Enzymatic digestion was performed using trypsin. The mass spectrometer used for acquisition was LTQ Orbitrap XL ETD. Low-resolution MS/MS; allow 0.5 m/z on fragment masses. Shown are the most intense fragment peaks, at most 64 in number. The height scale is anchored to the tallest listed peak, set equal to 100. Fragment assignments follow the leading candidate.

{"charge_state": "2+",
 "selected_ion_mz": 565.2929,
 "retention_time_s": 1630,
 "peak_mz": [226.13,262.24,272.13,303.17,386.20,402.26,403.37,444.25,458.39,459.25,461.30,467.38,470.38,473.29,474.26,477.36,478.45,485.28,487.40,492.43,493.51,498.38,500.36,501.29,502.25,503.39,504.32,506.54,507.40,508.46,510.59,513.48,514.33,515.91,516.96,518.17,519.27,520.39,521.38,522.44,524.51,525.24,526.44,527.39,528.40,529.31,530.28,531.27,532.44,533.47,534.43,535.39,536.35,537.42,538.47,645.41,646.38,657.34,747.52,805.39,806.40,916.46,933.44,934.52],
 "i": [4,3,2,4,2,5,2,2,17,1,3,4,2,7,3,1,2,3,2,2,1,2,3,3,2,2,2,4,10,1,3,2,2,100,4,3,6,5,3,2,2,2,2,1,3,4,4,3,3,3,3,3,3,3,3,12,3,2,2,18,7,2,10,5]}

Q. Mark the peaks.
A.
m/z 303.17: y2
m/z 402.26: y3
m/z 473.29: y4
m/z 645.41: y6
m/z 805.39: y7
m/z 933.44: y8
m/z 515.91: y9^2+
m/z 485.28: b4
m/z 657.34: b6
m/z 458.39: y8-18^2+
m/z 403.37: y3 isotope
m/z 474.26: y4 isotope
m/z 646.38: y6 isotope
m/z 806.40: y7 isotope
m/z 934.52: y8 isotope

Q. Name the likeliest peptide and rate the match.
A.
* VPQC(cam)TAAVQR (confident)

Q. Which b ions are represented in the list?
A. b4 and b6.

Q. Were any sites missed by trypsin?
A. It has none.

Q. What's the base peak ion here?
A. m/z 515.91 = y9^2+; the last 9 residues (PQCTAAVQR), charge 2+.

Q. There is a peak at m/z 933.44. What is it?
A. m/z 933.44 is assigned as y8, that is, the last 8 residues (QCTAAVQR), charge 1+.